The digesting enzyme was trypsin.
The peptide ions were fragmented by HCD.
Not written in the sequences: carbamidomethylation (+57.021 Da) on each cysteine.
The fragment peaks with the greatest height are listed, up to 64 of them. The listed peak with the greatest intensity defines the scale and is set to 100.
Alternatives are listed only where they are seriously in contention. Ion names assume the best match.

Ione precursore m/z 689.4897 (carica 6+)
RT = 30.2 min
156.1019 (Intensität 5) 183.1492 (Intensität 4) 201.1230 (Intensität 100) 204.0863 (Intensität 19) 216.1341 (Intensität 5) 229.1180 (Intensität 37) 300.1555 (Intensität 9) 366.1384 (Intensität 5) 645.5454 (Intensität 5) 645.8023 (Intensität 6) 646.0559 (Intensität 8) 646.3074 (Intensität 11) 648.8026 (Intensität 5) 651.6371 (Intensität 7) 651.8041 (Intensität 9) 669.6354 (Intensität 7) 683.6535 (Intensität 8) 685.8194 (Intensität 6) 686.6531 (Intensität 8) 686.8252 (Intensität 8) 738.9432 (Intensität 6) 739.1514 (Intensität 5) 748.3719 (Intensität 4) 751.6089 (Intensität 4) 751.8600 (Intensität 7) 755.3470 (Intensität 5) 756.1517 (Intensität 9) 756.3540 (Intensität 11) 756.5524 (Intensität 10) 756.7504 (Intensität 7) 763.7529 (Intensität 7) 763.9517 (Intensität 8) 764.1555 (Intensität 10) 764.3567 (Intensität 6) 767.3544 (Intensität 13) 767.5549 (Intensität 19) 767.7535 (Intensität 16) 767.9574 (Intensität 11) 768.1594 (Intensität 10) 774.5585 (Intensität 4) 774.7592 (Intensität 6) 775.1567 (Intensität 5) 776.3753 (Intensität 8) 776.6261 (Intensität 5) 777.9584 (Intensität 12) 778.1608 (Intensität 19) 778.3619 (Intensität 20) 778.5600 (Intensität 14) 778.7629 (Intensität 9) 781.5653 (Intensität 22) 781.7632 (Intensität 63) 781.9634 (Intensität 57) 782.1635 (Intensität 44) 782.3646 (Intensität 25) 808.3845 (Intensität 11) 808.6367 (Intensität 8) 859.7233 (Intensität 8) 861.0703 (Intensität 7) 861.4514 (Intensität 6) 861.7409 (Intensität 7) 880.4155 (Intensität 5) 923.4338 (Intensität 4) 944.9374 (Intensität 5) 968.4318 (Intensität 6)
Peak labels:
| m/z | ion |
|---|---|
| 968.43 | y17²⁺ |
| 669.64 | y18³⁺ |
| 755.35 | y21³⁺ |
| 859.72 | y24³⁺ |
| 229.12 | b2 |
| 300.16 | b3 |
| 201.12 | a2 |
| 686.65 | prec-NH3⁶⁺ |
| 686.83 | prec-NH3⁶⁺ M+1 |
Best hit: DIAGSGDGTQEVSKPLPSEGSLAEADHTAHEEMEAHTTVK
Est. probability: 60%
Other contenders: -
Measured neutral mass: 4130.895 Da